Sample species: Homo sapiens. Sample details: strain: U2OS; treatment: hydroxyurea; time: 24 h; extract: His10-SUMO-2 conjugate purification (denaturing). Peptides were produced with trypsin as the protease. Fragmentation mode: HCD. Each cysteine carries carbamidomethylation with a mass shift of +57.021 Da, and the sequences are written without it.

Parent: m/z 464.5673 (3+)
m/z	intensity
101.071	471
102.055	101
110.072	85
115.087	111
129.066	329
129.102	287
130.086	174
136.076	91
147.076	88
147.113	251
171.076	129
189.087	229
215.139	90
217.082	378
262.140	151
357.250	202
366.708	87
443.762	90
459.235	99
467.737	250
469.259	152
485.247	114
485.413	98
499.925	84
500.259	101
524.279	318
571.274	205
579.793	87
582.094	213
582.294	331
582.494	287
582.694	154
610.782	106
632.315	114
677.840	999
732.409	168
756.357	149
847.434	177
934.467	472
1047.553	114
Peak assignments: y1 = 147.113, y3 = 357.250, y6 = 732.409, y6++ = 366.708, y7 = 847.434, y8 = 934.467, y8++ = 467.737, y9 = 1047.553, y9++ = 524.279, y11++ = 632.315, b2 = 129.066, y1-H2O = 129.102, y1-NH3 = 130.086, y10-H2O++ = 579.793, a2 = 101.071, Imm-E = 102.055
Best candidate: GASEISDSCKPLK
Probability correct: 99%
Molecular formula: C57H98N16O22S | Share of listed intensity explained: 44% | Cleavages seen: 7 of 12 | Species: Homo sapiens | Residues whose order the peaks leave open: G1-A2, S3-E4, S8-K10, P11-L12